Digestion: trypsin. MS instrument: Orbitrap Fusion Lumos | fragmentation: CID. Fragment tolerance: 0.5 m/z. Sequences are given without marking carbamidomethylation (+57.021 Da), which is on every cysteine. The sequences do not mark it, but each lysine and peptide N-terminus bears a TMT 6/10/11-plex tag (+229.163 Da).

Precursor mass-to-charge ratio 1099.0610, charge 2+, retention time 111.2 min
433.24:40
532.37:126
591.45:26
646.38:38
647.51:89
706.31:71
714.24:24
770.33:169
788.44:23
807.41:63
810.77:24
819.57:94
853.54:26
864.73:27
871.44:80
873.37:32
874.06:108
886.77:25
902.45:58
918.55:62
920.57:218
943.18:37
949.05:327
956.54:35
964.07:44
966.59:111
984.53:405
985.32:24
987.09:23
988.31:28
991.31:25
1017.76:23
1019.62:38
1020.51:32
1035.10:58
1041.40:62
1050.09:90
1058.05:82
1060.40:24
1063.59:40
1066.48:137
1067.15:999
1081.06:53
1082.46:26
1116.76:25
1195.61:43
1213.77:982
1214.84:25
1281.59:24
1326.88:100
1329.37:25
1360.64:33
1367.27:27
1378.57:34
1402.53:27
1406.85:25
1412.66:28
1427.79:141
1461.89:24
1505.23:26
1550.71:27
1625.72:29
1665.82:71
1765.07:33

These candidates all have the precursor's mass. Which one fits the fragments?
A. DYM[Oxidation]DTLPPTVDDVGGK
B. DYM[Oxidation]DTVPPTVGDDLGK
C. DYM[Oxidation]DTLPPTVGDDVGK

(C)

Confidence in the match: 99%
Peak identities:
1213.77 → y10+
984.53 → b6+
770.33 → b4+
1427.79 → y12+
532.37 → y3+
966.59 → b6-H2O+
1326.88 → y11+
819.57 → y6+
647.51 → y4+
871.44 → b5+
1665.82 → b13+
918.55 → y7+
1195.61 → y10-H2O+
1063.59 → b7-H2O+
433.24 → y2+
1019.62 → y8+
956.54 → a6+
1378.57 → b10+
1765.07 → b14+
1360.64 → b10-H2O+
1550.71 → b12+
853.54 → b5-H2O+
1214.84 → y10+ isotope
1116.76 → y9+